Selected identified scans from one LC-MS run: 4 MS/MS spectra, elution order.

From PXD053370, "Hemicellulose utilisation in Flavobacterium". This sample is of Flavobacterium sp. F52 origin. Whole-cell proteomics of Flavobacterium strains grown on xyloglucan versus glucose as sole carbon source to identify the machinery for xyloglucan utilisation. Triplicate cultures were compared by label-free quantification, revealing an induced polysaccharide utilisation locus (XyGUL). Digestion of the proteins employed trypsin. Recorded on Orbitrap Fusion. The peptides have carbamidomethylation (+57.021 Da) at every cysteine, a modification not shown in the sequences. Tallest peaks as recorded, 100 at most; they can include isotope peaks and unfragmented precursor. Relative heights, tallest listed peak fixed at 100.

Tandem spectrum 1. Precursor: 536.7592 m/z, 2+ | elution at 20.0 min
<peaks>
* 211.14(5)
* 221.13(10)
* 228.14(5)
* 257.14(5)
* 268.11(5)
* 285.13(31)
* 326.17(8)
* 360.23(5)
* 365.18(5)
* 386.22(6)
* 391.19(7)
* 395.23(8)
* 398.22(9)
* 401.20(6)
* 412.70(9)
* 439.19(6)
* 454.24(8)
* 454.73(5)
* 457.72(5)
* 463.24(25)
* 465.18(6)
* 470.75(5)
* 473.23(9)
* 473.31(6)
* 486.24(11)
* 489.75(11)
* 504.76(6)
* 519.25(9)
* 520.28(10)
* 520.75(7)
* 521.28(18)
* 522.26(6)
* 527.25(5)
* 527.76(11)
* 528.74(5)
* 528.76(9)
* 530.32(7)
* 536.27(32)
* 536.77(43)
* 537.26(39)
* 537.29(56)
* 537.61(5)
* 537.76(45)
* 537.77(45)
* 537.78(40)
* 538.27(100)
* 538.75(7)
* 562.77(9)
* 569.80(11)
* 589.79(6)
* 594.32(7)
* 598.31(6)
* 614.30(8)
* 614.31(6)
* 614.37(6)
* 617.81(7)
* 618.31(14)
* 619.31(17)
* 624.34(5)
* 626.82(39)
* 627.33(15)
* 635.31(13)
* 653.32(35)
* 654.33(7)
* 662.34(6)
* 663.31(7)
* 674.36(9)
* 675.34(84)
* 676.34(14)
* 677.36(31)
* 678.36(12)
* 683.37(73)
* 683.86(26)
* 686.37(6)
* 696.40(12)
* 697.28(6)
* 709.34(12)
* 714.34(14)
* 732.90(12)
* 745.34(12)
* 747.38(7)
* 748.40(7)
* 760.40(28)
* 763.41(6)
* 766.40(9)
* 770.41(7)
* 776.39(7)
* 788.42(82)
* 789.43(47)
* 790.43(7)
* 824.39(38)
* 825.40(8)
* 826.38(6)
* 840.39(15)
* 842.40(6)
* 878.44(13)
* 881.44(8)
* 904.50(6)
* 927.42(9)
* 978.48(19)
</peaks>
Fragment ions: {"221.13": "a2", "412.70": "y7++", "454.24": "y8-CH4SO++", "473.31": "y4", "486.24": "y8++", "504.76": "precursor-CH4SO++", "530.32": "y5", "677.36": "y6", "678.36": "y6 13C", "760.40": "y7-CH4SO", "824.39": "y7", "825.40": "y7 13C"}
Best candidate: TFM[Oxidation]M[Oxidation]GLNVK 0.90
Mass error: -5.1 ppm; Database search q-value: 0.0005; Neutral mass: 1071.504 Da

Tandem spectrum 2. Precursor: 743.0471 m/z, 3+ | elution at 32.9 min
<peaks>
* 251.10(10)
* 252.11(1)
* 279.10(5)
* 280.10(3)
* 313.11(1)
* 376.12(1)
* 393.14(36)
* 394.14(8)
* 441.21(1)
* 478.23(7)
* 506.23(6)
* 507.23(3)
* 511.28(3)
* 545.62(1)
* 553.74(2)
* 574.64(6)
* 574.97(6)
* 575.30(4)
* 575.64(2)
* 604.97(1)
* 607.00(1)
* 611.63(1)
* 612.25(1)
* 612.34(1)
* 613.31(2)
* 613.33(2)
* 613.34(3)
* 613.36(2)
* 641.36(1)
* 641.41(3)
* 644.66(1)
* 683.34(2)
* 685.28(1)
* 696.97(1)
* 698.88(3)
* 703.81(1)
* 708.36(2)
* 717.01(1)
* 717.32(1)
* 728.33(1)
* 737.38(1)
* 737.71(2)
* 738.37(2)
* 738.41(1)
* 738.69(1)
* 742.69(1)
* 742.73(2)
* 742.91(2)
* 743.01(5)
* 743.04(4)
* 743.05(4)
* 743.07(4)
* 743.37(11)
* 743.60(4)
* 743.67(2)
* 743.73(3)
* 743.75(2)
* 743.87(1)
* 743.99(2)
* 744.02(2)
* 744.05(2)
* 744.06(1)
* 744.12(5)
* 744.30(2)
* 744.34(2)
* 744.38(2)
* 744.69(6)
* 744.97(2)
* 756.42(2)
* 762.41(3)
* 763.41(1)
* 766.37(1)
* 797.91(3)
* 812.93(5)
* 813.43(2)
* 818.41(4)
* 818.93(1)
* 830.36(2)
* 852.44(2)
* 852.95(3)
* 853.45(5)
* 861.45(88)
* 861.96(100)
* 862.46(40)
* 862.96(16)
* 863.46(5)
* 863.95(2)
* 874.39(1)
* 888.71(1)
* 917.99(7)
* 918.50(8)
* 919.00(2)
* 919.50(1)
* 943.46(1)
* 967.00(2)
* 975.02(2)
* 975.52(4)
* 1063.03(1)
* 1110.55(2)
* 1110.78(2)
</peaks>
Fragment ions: {"251.10": "a2", "252.11": "a2 13C", "279.10": "b2", "376.12": "b3-NH3", "393.14": "b3", "394.14": "b3 13C", "441.21": "PTQN internal", "478.23": "a4", "506.23": "b4", "507.23": "b4 13C", "511.28": "y10++", "612.34": "y17+++", "641.36": "y12++", "641.41": "y6", "737.38": "precursor-NH3+++", "738.41": "y7-H2O", "743.04": "precursor+++", "756.42": "y7", "762.41": "y14++", "812.93": "y15++", "813.43": "y15++ 13C", "852.44": "y16-H2O++", "852.95": "y16-NH3++", "853.45": "y16-NH3++ 13C", "861.45": "y16++", "861.96": "y16++ 13C", "862.46": "y16++ 13C2", "862.96": "y16++ 13C3", "917.99": "y17++", "918.50": "y17++ 13C", "919.00": "y17++ 13C2", "919.50": "y17++ 13C3", "975.02": "y18++"}
Best candidate: DYNIPTQNFLGHADIAPGRK 0.90
Mass error: +0.6 ppm; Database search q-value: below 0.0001; Neutral mass: 2226.119 Da

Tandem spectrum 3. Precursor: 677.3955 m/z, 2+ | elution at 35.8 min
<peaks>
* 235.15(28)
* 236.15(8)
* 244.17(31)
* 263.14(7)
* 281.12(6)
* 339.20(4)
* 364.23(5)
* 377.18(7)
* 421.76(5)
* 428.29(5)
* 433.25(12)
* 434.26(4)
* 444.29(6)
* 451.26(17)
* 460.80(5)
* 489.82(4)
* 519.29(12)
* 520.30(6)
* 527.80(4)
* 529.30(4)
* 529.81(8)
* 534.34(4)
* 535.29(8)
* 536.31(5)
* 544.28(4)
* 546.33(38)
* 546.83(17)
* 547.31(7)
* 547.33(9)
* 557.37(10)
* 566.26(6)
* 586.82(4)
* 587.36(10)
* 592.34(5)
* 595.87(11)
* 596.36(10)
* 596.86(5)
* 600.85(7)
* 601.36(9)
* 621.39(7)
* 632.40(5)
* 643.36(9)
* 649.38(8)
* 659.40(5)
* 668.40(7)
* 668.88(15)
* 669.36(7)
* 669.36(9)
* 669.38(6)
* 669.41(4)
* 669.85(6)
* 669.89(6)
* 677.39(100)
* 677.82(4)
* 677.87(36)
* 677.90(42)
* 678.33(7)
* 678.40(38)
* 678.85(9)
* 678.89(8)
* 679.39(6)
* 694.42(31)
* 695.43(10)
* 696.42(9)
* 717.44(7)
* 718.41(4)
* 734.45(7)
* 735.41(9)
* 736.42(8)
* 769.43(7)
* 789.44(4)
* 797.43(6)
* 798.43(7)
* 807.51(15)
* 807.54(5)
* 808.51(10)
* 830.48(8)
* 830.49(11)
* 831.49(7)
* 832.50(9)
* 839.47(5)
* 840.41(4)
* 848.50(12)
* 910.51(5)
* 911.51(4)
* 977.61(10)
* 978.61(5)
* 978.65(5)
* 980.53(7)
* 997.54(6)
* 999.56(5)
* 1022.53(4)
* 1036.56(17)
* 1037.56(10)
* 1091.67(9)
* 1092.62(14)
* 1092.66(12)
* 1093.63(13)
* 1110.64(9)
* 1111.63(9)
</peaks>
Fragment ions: {"235.15": "a2", "236.15": "a2 13C", "244.17": "y2", "263.14": "b2", "339.20": "y6-NH3++", "377.18": "b3", "444.29": "y4", "451.26": "LHLS internal", "460.80": "y8++", "546.33": "y10++", "546.83": "y10++ 13C", "547.31": "b10-NH3++", "557.37": "y5", "587.36": "y11-NH3++", "595.87": "y11++", "668.40": "precursor-H2O++", "668.88": "precursor-NH3++", "669.38": "precursor-NH3++ 13C", "677.39": "precursor++", "677.90": "precursor++ 13C", "678.40": "precursor++ 13C2", "678.89": "precursor++ 13C3", "694.42": "y6", "695.43": "y6 13C", "769.43": "a7", "797.43": "b7", "807.51": "y7", "808.51": "y7 13C", "910.51": "b8", "911.51": "b8 13C", "977.61": "y9", "978.61": "y9 13C", "980.53": "b9-NH3", "997.54": "b9", "1091.67": "y10", "1092.62": "b10-H2O", "1093.63": "b10-H2O 13C", "1110.64": "b10"}
Best candidate: YVNGLLHLSIPK 0.99
Mass error: -3.8 ppm; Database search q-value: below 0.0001; Neutral mass: 1352.776 Da

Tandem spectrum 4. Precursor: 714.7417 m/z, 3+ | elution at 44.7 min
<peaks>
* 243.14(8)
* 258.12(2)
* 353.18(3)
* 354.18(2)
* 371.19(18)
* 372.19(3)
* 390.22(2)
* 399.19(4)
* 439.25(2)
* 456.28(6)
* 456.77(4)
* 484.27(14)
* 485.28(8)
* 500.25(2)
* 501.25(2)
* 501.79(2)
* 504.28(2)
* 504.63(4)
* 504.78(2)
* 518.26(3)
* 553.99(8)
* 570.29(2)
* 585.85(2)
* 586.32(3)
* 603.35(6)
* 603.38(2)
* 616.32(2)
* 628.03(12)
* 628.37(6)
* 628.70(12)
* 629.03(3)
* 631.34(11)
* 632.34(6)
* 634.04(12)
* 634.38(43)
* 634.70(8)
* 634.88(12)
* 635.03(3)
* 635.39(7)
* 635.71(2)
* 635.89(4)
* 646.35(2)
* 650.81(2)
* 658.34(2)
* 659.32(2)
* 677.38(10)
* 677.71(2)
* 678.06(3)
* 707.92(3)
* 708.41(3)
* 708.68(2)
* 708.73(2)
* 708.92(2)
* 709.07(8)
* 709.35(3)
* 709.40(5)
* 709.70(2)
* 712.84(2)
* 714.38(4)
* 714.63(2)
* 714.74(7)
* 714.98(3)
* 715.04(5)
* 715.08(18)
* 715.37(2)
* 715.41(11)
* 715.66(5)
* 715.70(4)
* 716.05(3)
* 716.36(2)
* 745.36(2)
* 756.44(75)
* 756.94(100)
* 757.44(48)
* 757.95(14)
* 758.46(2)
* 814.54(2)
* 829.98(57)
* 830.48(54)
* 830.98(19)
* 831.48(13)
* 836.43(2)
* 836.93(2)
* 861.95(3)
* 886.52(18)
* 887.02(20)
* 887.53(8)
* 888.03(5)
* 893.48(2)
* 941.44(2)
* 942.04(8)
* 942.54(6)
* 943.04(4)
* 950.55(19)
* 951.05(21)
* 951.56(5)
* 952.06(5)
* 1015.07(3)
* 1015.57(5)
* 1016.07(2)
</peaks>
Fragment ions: {"243.14": "b2", "353.18": "b3-H2O", "371.19": "b3", "456.28": "a4", "484.27": "b4", "485.28": "b4 13C", "518.26": "EQLF internal", "570.29": "PFPVE internal", "585.85": "y10++", "603.35": "a5", "631.34": "b5", "632.34": "b5 13C", "634.04": "y16+++", "634.38": "y11++", "634.88": "y11++ 13C", "635.39": "y11++ 13C2", "635.89": "y11++ 13C3", "707.92": "y12++", "708.41": "y12++ 13C", "708.73": "precursor-H2O+++", "709.07": "precursor-NH3+++", "714.74": "precursor+++", "756.44": "y13++", "756.94": "y13++ 13C", "757.44": "y13++ 13C2", "757.95": "y13++ 13C3", "814.54": "y7", "829.98": "y14++", "830.48": "y14++ 13C", "830.98": "y14++ 13C2", "831.48": "y14++ 13C3", "886.52": "y15++", "887.02": "y15++ 13C", "887.53": "y15++ 13C2", "888.03": "y15++ 13C3", "942.04": "y16-NH3++", "942.54": "y16-NH3++ 13C", "943.04": "y16-NH3++ 13C2", "950.55": "y16++", "951.05": "y16++ 13C", "951.56": "y16++ 13C2", "952.06": "y16++ 13C3", "1015.07": "y17++", "1015.57": "y17++ 13C", "1016.07": "y17++ 13C2"}
Best candidate: IEQLFPFPVEQIKEIIAK 0.99
Mass error: -4.8 ppm; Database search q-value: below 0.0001; Source protein: oxoglutarate dehydrogenase (succinyl-transferring) (NU08_0831, A0A444W2E9); Neutral mass: 2141.203 Da